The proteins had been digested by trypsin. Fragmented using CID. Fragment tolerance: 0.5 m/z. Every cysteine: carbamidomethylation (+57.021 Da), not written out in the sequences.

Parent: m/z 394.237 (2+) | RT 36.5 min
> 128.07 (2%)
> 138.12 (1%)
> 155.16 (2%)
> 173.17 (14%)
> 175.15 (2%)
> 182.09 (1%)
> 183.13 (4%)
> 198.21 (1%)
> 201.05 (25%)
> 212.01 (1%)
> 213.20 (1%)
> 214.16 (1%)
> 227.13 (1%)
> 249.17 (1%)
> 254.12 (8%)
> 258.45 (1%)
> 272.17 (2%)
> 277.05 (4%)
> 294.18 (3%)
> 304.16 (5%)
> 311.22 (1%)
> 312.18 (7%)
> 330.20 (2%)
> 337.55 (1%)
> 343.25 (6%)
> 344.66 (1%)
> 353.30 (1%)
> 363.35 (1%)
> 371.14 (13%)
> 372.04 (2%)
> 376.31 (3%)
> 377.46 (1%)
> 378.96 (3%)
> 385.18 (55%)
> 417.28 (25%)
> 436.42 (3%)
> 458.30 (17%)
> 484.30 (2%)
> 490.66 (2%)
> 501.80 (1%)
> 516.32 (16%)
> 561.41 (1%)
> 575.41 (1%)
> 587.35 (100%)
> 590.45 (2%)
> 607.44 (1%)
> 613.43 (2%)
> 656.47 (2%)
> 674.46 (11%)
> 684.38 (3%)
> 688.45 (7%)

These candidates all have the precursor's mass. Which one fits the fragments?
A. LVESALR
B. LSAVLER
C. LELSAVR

Result: B, LSAVLER.

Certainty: 0.99
Peak labels: 587.35 = y5, 385.18 = prec-18^2, 417.28 = y3, 201.05 = b2, 516.32 = y4, 173.17 = a2, 371.14 = b4, 674.46 = y6, 254.12 = b3-18, 343.25 = a4, 304.16 = y2, 183.13 = b2-18, 294.18 = y5^2, 175.15 = y1, 656.47 = y6-18, 272.17 = b3, 372.04 = b4+i